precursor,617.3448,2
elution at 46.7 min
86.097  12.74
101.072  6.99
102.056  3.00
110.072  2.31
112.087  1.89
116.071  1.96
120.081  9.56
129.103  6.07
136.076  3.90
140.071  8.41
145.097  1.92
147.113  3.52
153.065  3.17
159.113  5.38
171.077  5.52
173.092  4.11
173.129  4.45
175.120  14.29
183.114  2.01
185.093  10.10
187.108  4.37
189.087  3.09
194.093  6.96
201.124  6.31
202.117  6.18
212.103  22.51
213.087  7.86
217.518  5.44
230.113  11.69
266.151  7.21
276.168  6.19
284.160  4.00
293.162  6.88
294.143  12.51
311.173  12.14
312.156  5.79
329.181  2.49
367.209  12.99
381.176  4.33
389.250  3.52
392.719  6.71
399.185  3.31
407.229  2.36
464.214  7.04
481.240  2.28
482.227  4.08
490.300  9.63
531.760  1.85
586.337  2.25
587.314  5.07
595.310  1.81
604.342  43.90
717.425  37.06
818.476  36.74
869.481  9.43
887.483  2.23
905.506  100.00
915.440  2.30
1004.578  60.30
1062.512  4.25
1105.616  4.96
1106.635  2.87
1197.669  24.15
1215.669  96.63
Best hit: QTVSTINTITR
Confidence: confident
Error: +2.1 ppm
Intensity explained: 61%
Backbone bonds with an ion: 10 of 10
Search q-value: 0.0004
Protein match: Probable ribonuclease ZC3H12C (ZC3H12C, Q9C0D7)
Location: 210-220
Measured neutral mass: 1232.675 Da
Order taken from the database: none
Fragment assignments: 175.120 -> y1 +R; 276.168 -> y2 +T; 389.250 -> y3 +I; 490.300 -> y4 +T; 604.342 -> y5 +N; 717.425 -> y6 +I; 818.476 -> y7 +T; 905.506 -> y8 +S; 1004.578 -> y9 +V; 1105.616 -> y10 +T; 230.113 -> b2 +QT; 329.181 -> b3 +V; 586.337 -> y5-H2O; 587.314 -> y5-NH3; 887.483 -> y8-H2O; 212.103 -> b2-H2O; 213.087 -> b2-NH3; 311.173 -> b3-H2O; 312.156 -> b3-NH3; 399.185 -> b4-NH3; 101.072 -> a1; 202.117 -> a2; 159.113 -> internal-VS-CO; 171.077 -> internal-ST-H2O; 173.129 -> internal-TV-CO; 183.114 -> internal-TV-H2O; 187.108 -> internal-VS; 189.087 -> internal-ST; 201.124 -> internal-TV; 86.097 -> immonium L/I; 112.087 -> immonium R-NH3

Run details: Species: Homo sapiens. Conditions of this sample: extract: MHC class I immunoprecipitated peptides. The samples were not digested with a protease. MS used: orbitrap.